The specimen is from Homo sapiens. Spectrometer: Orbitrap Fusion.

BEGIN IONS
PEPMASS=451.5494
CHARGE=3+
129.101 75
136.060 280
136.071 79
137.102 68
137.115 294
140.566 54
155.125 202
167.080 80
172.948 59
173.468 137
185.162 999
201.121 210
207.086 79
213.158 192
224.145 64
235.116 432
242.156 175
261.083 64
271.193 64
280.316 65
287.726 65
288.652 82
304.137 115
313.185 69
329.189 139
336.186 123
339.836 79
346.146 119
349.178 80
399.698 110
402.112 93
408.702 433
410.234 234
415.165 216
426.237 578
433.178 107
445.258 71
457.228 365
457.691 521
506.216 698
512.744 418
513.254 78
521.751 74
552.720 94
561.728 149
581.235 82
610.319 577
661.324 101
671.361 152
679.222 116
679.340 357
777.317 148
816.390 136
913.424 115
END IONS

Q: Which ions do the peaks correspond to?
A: 155.13 is y1; 242.16 is y2; 329.19 is y3; 426.24 is y4; 610.32 is y6; 777.32 is y7; 457.69 is y8(2+); 506.22 is y9(2+); 213.16 is b2; 288.65 is b5(2+); 137.12 is y1-18; 224.15 is y2-18; 679.34 is y7-98; 816.39 is y8-98; 408.70 is y8-98(2+); 457.23 is y9-98(2+); 521.75 is y10-98(2+); 561.73 is y10-18(2+); 185.16 is a2; 235.12 is int. PH; 402.11 is int. PHS(+79.97)

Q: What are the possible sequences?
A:
1. LVEPHS(+79.97)PSPSSK(+8.01), probability 95%
2. LVEPHSPS(+79.97)PSSK(+8.01), probability 5%
These differ only in where the modification sits.

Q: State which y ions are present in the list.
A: y1, y2, y3, y4, y6, y7, y8 and y9.

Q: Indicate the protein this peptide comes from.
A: Zinc finger protein 609 (ZNF609, O15014), residues 571 to 582.

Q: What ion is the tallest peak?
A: The ion a2 accounts for m/z 185.162: the first 2 residues (LV), charge 1+, minus CO.